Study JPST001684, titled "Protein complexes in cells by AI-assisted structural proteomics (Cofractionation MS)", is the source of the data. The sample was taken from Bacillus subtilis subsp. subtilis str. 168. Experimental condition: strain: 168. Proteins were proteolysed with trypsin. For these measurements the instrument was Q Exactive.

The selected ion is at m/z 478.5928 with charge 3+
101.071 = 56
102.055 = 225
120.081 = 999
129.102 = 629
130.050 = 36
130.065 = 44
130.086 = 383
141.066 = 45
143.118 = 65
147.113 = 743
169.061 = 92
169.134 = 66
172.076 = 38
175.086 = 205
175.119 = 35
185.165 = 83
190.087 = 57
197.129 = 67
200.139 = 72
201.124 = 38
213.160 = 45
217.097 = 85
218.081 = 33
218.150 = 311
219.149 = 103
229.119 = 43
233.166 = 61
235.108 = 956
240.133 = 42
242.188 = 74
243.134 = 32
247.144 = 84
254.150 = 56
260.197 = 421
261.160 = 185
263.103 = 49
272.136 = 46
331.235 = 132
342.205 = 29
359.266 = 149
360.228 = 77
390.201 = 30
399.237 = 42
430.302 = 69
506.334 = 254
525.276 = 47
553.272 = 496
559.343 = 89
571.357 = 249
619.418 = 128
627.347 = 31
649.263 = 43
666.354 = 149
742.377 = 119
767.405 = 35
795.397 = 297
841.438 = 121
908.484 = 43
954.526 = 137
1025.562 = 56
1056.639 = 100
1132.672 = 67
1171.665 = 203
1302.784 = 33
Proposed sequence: DFDDRLIEVLAK
Posterior probability: 99%
Mass error: +0.3 ppm
Intensity explained: 54%
Source protein: tRNA-2-methylthio-N(6)-dimethylallyladenosine synthase (miaB, O31778)
Organism: Bacillus subtilis
Neutral mass: 1432.757 Da
Stretches of unproven order: D1-F2, D4-R5
Explained peaks:
- y1+ +K, 147.11
- y2+ +A, 218.15
- y3+ +L, 331.24
- y4+ +V, 430.30
- y5+ +E, 559.34
- y9+, 1056.64
- y10+ +D, 1171.67
- b2+ +DF, 263.10
- b5+ +DDR, 649.26
- y1-H2O+, 129.10
- y1-NH3+, 130.09
- y2-H2O+, 200.14
- y2-NH3+, 201.12
- a2+, 235.11
- int. VL-CO, 185.17
- int. VL, 213.16
- int. EV, 229.12
- int. IE, 243.13
- int. DR, 272.14
- int. IEV, 342.21
- imm. E, 102.06
- imm. F, 120.08